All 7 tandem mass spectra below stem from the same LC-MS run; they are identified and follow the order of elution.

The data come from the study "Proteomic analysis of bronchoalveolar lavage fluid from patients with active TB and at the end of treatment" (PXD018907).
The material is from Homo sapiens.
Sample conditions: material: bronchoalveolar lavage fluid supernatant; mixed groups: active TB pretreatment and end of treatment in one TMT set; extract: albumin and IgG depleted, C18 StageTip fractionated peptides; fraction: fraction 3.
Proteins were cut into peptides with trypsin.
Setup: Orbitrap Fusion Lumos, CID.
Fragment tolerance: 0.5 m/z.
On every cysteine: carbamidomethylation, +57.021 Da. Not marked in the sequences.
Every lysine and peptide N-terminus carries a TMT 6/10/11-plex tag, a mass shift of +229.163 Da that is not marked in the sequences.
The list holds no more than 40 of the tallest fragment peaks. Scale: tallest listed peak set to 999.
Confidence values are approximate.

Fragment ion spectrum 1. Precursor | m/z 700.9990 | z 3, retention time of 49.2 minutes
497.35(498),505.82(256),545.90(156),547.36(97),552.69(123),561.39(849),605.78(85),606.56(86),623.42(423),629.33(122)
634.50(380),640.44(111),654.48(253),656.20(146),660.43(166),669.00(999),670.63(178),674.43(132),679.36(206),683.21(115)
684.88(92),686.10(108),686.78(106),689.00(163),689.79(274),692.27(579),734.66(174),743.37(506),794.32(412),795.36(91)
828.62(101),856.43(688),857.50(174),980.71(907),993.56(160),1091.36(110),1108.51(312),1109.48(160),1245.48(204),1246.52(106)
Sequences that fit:
1) DLGNNIHQWCGSNSNR - 90%
Molecular formula: C83[13C]4H134N29[15N]O29S
Precursor error: -0.3 ppm
Explained intensity: 49%
Backbone bonds with an ion: 7 of 15
Taxon: Homo sapiens
Fragment annotation: 794.32 y7, 1108.51 y9 +QW, 1245.48 y10 +H, 623.42 y10^2, 629.33 b4, 743.37 b5 +N, 856.43 b6 +I, 993.56 b7 +H, 561.39 b8^2 +Q, 654.48 b9^2 +W, 734.66 b10^2 +C, 545.90 y9-H2O^2, 497.35 b7^2 or b3-H2O, 795.36 y7 13C, 857.50 b6 13C, 1109.48 y9 13C, 1246.52 y10 13C

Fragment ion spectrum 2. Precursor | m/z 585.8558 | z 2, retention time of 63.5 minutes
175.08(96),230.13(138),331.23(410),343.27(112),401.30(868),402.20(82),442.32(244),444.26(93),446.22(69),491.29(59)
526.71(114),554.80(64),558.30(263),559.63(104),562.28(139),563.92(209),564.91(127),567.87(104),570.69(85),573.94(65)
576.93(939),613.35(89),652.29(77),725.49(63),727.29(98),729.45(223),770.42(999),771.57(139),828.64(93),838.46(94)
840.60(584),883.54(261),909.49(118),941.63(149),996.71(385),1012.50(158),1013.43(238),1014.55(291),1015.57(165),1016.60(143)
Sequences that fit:
1) TLNPDLIR - 99%
Molecular formula: C49[13C]4H92N13[15N]O15
Precursor error: -0.1 ppm
Explained intensity: 61%
Backbone bonds with an ion: 6 of 7
Taxon: Homo sapiens
Fragment annotation: 175.08 y1 +R, 401.30 y3 +LI, 613.35 y5 +PD, 727.29 y6 +N, 840.60 y7 +L, 331.23 b1 +T, 444.26 b2 +L, 558.30 b3 +N, 770.42 b5 +PD, 883.54 b6 +L, 996.71 b7 +I, 576.93 p-H2O^2, 402.20 y3 13C, 771.57 b5 13C

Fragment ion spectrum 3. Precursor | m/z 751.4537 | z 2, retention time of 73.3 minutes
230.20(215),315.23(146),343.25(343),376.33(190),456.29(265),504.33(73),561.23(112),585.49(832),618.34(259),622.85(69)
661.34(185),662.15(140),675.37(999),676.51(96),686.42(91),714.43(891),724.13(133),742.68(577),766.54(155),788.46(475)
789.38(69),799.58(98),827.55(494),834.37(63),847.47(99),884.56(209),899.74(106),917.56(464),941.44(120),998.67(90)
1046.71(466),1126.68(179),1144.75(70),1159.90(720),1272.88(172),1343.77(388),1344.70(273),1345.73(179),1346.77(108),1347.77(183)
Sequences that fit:
1) ILEEIGGGQK - 99%
Molecular formula: C61[13C]8H118N14[15N]2O20
Precursor error: +0.7 ppm
Explained intensity: 76%
Backbone bonds with an ion: 9 of 9
Taxon: Homo sapiens
Fragment annotation: 376.33 y1 +K, 504.33 y2 +Q, 561.23 y3 +G, 618.34 y4 +G, 675.37 y5 +G, 788.46 y6 +I, 917.56 y7 +E, 1046.71 y8 +E, 1159.90 y9 +L, 343.25 b1 +I, 456.29 b2 +L, 585.49 b3 +E, 714.43 b4 +E, 827.55 b5 +I, 884.56 b6 +G, 941.44 b7 +G, 998.67 b8 +G, 1126.68 b9 +Q, 315.23 a1, 686.42 a4, 799.58 a5, 742.68 p-H2O^2, 676.51 y5 13C, 789.38 y6 13C

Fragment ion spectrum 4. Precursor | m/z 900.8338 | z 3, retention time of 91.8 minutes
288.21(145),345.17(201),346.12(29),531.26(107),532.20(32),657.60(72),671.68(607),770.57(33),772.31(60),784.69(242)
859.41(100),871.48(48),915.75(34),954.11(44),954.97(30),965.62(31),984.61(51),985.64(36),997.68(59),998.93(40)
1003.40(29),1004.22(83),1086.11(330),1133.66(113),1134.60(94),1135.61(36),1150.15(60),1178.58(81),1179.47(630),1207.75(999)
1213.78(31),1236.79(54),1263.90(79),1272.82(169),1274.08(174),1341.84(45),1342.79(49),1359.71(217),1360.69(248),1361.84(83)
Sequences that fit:
1) N[Deamidated]ADLQVLKPEPELVYEDLR - 98%
Molecular formula: C116[13C]8H200N26[15N]2O38
Precursor error: +0.3 ppm
Explained intensity: 47%
Backbone bonds with an ion: 10 of 18
Taxon: Homo sapiens
Fragment annotation: 288.21 y2 +LR, 1133.66 y9, 1359.71 y11 +PE, 859.41 y12^2 +K, 915.75 y13^2 +L, 1086.11 y16^2 +LQV, 1178.58 y18^2 +AD, 345.17 b1 +N[Deamidated], 531.26 b3 +AD, 772.31 b5 +LQ, 871.48 b6 +V, 984.61 b7 +L, 1341.84 b8 +K, 671.68 b8^2, 784.69 b10^2 +PE, 954.11 b13^2 +PEL, 1263.90 b18^2, 985.64 b7 13C, 1134.60 y9 13C

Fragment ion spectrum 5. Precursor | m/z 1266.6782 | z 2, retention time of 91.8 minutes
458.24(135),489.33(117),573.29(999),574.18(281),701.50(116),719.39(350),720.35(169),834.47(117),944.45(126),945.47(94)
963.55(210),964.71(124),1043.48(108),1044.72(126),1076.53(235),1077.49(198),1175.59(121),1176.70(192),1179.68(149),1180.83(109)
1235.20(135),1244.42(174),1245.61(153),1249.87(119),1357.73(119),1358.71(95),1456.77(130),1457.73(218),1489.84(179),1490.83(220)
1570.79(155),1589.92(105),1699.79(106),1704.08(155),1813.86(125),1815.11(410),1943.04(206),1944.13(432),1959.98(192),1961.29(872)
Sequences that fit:
1) VEN[Deamidated]QENVSNLVIEDTELK - 95%
Molecular formula: C103[13C]8H184N24[15N]2O40
Precursor error: +1.8 ppm
Explained intensity: 59%
Backbone bonds with an ion: 11 of 17
Taxon: Homo sapiens
Fragment annotation: 489.33 y2 +LK, 719.39 y4 +TE, 834.47 y5 +D, 963.55 y6 +E, 1076.53 y7 +I, 1175.59 y8 +V, 1489.84 y11 +SNL, 1959.98 y15, 458.24 b2 +VE, 573.29 b3 +N[Deamidated], 944.45 b6 +QEN, 1043.48 b7 +V, 1244.42 b9 +SN, 1357.73 b10 +L, 1456.77 b11 +V, 1813.86 b14 +IED, 1570.79 y12-H2O, 1943.04 y15-NH3, 701.50 y4-H2O or b4, 574.18 b3 13C, 720.35 y4 13C, 964.71 y6 13C, 1077.49 y7 13C, 1245.61 b9 13C, 1358.71 b10 13C

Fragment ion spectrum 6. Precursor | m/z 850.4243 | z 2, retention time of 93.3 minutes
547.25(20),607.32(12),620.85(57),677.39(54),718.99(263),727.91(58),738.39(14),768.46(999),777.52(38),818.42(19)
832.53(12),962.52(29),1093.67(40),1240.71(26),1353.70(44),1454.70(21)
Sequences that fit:
1) SSSNEEVMFLTVQ - 90%
Molecular formula: C70[13C]4H119N16[15N]O26S
Precursor error: +0.2 ppm
Explained intensity: 11%
Backbone bonds with an ion: 5 of 12
Taxon: Homo sapiens
Fragment annotation: 607.32 y5, 738.39 y6 +M, 962.52 b7, 1093.67 b8 +M, 1240.71 b9 +F, 1353.70 b10 +L, 1454.70 b11 +T

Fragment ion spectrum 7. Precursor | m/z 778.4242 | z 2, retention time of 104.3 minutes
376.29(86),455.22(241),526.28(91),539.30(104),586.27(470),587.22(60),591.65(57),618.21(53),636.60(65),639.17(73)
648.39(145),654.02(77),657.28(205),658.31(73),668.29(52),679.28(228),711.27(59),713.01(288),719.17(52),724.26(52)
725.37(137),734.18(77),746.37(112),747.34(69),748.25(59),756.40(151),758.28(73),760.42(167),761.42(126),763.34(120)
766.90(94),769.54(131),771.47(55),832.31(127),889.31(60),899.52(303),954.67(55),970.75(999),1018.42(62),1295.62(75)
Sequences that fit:
1) LEGELQAPDLEL - 90%
Molecular formula: C66[13C]4H115N14[15N]O24
Precursor error: -0.4 ppm
Explained intensity: 29%
Backbone bonds with an ion: 5 of 11
Taxon: Homo sapiens
Fragment annotation: 586.27 y5, 657.28 y6 +A, 658.31 b4, 771.47 b5 +L, 899.52 b6 +Q, 1295.62 b10, 455.22 b2-NH3, 769.54 p-H2O^2, 587.22 y5 13C